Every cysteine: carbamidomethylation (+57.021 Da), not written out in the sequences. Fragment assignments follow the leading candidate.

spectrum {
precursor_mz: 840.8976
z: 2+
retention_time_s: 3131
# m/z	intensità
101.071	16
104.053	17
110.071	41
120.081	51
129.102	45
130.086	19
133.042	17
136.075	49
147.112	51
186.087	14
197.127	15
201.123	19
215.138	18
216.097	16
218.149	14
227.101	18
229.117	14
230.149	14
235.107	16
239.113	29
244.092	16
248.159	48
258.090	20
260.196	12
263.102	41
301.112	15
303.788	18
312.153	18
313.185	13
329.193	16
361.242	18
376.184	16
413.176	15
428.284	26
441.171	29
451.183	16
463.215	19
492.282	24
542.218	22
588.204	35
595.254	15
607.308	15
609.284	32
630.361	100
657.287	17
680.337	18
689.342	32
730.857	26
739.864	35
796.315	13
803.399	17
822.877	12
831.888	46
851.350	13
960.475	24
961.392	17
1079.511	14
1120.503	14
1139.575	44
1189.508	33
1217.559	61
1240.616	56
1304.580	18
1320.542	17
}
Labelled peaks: 147.112: y1 +K, 248.159: y2 +T, 361.242: y3 +L, 492.282: y4 +M, 607.308: y5 +D, 1139.575: y10, 1240.616: y11 +T, 689.342: y12²⁺ +H, 739.864: y13²⁺ +T, 441.171: b4, 542.218: b5 +T, 961.392: b9, 1189.508: b11 +LD, 595.254: b11²⁺, 1320.542: b12 +M, 129.102: y1-H2O, 130.086: y1-NH3, 230.149: y2-H2O, 680.337: y12-H2O²⁺, 730.857: y13-H2O²⁺, 796.315: b8-H2O, 413.176: a4, 831.888: precursor-H2O²⁺, 197.127: internal LT-H2O, 201.123: internal LD-CO, 215.138: internal LT, 216.097: internal SQ, 229.117: internal LD, 239.113: internal TH, 376.184: internal FLD, 101.071: immonium Q, 104.053: immonium M, 110.071: immonium H, 120.081: immonium F
Peptide: SDTHTGSQFLDMLTK, probability 99%
Modified residues: none; Monoisotopic mass: 1679.7825 Da; Intensity explained: 56%; Backbone bonds with an ion: 10 of 14; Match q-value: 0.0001; Measured neutral mass: 1679.781 Da; Specificity: one end was not made by the enzyme; Residues whose order the peaks leave open: S1-D2, G6-F9

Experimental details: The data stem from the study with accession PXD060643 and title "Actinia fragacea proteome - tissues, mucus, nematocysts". Organism of origin: Actinia fragacea. Proteolysis: trypsin. Spectra were acquired by HCD fragmentation; the instrument was Q Exactive HF.